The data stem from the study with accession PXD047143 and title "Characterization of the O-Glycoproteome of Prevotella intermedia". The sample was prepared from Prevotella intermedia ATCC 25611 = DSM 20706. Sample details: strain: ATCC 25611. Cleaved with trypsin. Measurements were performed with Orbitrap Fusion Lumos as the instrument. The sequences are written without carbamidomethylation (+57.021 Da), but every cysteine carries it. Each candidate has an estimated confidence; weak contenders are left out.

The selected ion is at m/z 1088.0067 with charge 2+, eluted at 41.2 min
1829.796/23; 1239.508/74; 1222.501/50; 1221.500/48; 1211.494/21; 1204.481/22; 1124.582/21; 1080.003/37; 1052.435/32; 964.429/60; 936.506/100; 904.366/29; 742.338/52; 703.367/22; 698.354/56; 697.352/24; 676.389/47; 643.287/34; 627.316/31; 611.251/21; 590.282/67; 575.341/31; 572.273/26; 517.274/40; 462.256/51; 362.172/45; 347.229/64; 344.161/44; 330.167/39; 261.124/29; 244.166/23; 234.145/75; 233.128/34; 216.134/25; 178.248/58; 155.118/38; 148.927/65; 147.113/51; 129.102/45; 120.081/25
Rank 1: unidentified
Precursor neutral mass: 2173.999 Da